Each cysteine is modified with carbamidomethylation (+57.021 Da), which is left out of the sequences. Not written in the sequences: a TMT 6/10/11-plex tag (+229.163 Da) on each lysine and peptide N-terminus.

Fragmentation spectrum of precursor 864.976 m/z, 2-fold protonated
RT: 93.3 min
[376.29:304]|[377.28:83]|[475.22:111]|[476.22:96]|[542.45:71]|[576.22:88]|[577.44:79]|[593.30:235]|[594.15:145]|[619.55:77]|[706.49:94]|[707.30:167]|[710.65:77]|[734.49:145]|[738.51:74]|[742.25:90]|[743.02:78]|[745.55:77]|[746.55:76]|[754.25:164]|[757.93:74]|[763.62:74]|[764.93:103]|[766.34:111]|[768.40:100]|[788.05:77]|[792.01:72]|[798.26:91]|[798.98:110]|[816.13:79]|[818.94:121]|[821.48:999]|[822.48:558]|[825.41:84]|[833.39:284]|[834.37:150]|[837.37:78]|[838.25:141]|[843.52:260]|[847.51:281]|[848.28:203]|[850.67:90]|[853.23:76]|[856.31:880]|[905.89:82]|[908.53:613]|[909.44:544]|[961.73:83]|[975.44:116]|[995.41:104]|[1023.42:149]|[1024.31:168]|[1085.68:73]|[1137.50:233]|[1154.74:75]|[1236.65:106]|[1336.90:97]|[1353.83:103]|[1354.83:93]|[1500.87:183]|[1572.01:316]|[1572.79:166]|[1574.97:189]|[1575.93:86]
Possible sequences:
1) SFELDSSGTTVK | secure
Modifications: only the fixed ones | Theoretical neutral mass: 1727.9347 Da | Share of listed intensity explained: 37% | From protein: Protein kinase domain-containing protein (PAPYR_2493, A0ABQ8UPG7) | Residues: 1865-1876 | Organism: Paratrimastix pyriformis | Observed mass: 1727.937 Da
Annotated peaks: 821.48 y6 or b5 | 856.31 precursor-H2O²⁺ | 908.53 y7 | 376.29 y1 | 593.30 b3 | 1023.42 y8 | 734.49 y5 | 475.22 y2 | 1236.65 b10-H2O | 995.41 b7 | 1353.83 b11 | 706.49 b4 | 1354.83 b11 13C | 377.28 y1 13C

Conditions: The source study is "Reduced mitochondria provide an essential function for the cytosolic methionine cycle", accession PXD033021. In terms of species, the sample is from Paratrimastix pyriformis. Sample details: material: cells; tmt channels: differential centrifugation subcellular fractions (LOPIT). Proteolysis was carried out with trypsin. Precursors were fragmented using CID; instrument: Orbitrap Fusion. Low-resolution MS/MS; allow 0.5 m/z on fragment masses.